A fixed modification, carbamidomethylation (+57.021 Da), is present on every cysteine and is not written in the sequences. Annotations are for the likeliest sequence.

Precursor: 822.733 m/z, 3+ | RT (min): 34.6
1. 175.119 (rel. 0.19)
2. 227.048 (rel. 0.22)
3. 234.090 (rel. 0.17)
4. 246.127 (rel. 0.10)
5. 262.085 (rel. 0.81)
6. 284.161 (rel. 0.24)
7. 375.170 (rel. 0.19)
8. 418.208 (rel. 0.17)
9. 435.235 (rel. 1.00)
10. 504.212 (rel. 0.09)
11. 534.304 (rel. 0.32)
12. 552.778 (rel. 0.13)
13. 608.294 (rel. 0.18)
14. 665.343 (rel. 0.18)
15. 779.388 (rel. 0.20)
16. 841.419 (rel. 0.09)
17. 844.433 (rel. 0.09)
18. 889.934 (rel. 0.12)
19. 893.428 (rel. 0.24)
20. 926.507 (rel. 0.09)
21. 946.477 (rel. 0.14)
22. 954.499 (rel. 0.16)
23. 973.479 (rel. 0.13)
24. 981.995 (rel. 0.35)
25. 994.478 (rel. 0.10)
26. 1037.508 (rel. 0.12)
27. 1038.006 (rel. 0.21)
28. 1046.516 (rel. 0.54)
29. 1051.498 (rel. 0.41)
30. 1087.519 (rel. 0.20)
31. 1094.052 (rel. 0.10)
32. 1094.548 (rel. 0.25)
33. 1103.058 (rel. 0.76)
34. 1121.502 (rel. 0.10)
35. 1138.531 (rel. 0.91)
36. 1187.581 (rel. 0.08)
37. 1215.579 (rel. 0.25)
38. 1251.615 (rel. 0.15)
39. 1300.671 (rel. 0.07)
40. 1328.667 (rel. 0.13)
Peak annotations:
175.119  y(1)
435.235  y(3)
534.304  y(4)
665.343  y(5)
779.388  y(6)
893.428  y(7)
994.478  y(8)
1051.498  y(9)
1138.531  y(10)
1251.615  y(11)
889.934  y(15)^2
946.477  y(16)^2
981.995  y(17)^2
1046.516  y(18)^2
1103.058  y(19)^2
262.085  b(2)
375.170  b(3)
504.212  b(4)
844.433  b(7)
973.479  b(8)
1087.519  b(9)
1215.579  b(10)
608.294  b(10)^2
1328.667  b(11)
418.208  y(3)-NH3
1121.502  y(10)-NH3
1037.508  y(18)-H2O^2
1038.006  y(18)-NH3^2
1094.052  y(19)-H2O^2
1094.548  y(19)-NH3^2
234.090  a(2)
1187.581  a(10)
1300.671  a(11)
Sequence: TCLEALRENQISGTNNMVPYR, probability 99%
PTMs: only the fixed ones
Elemental formula: C102H168N32O35S2
Calculated monoisotopic mass: 2465.1791 Da
Observed mass: 2465.177 Da

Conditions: Proteins were proteolysed with trypsin. Source instrument: Orbitrap Fusion.